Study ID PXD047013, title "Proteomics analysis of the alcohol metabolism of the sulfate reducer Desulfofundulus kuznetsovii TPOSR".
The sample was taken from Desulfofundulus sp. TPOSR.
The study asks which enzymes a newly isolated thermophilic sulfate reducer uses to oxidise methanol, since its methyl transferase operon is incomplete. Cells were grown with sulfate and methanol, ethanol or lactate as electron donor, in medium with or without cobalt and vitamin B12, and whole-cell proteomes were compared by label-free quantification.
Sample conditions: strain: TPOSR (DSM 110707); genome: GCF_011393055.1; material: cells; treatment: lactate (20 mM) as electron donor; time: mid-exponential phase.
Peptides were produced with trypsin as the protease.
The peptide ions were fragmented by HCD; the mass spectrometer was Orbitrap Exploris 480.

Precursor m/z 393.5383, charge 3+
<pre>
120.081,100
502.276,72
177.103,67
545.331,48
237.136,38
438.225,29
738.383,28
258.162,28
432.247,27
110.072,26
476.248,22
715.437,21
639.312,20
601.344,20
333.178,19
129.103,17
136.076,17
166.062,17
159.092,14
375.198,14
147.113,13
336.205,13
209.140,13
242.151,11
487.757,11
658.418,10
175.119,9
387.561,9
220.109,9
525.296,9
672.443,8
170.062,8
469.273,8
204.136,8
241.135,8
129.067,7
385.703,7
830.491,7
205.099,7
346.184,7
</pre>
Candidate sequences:
#1 GFVHVYTGNGK [99%]
Modifications: none | Molecular formula: C54H79N15O15 | Calculated monoisotopic mass: 1177.5880 Da | Share of listed intensity explained: 53% | Cleavages seen: 8 of 10 | Measured neutral mass: 1177.593 Da
Assigned peaks:
mz,ion
110.072,immonium H
120.081,immonium F
129.103,y1-18
136.076,immonium Y
147.113,y1
177.103,a2
204.136,y2
205.099,b2
209.140,VH-28 internal
237.136,VH internal
336.205,VHV internal
375.198,y4
438.225,y8^2
476.248,y5
487.757,y9^2
639.312,y6
738.383,y7